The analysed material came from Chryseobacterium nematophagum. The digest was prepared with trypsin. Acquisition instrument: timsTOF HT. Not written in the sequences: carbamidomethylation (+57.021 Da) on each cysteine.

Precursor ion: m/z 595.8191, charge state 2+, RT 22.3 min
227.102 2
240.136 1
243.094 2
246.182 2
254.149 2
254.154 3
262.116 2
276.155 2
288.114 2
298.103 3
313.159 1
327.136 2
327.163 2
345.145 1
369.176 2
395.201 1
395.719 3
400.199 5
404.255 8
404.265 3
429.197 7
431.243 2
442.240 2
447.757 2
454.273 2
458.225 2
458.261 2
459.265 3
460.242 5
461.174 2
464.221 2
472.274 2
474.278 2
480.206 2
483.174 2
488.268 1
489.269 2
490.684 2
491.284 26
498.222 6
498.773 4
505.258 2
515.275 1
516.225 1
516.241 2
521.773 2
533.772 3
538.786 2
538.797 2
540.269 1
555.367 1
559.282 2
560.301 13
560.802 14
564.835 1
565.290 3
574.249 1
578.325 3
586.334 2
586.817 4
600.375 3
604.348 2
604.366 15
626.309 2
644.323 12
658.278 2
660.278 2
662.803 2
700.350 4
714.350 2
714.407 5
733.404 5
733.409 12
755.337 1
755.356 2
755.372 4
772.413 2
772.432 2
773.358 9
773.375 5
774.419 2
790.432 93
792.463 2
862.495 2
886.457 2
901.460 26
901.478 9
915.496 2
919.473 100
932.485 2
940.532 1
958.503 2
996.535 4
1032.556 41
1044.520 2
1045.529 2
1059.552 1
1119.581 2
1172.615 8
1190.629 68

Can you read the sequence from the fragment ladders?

The precursor's neutral mass is 1189.624 Da, given m/z 595.8191 and charge 2+.

Series: y; read from: C-terminus; start: water plus a proton (19.018):
y2 276.155: +257.137 = a gap (could be E + K, or R + T, in either order)
y4 491.284: +215.129 = a gap (could be K + S, in either order)
y5 604.366: +113.082 = L/I
y6 733.409: +129.043 = E
y7 790.432: +57.023 = G
y8 919.473: +129.041 = E
y9 1032.556: +113.083 = L/I
y10 1119.581: +87.025 = S
Remainder from the last y ion to MH+: 71.05 = A

For the b series, read from the N-terminus and start from a proton (1.007):
b? 458.225: +457.218 = a gap (residues unknown)
b? 700.350: +242.125 = a gap (could be E + L/I, or K + N, in either order)
b? 1044.520: +344.170 = a gap (residues unknown)
The whole peptide (MH+ - H2O) lies 128.10 above the last b ion, matching K

b 1044.520 plus y 276.155 differs from the neutral mass plus two protons by 129.04 = E

What the steps support is ASLEGEL[gap 215.129]EK; they leave the rest open. Any L could be I.

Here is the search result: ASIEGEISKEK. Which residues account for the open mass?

The gap of 215.129 is SK, calculated 215.127.
Peptide mass: 1189.619 Da (calculated).

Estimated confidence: 99%
Peak labels: y8 (919.473), y7 (790.432), prec (1190.629), y9 (1032.556), y4 (491.284), y8-H2O (901.460), y5 (604.366), y10++ isotope (560.802), y10++ (560.301), y6 (733.409), IEGE internal (429.197), y8++ (460.242), prec-H2O++ (586.817), b7 (700.350), y7++ (395.719), y7-H2O (772.413), b10 isotope (1045.529), b10 (1044.520), b5 (458.225), EISK internal (458.261), y2 (276.155), b3-H2O (254.149), y10 (1119.581)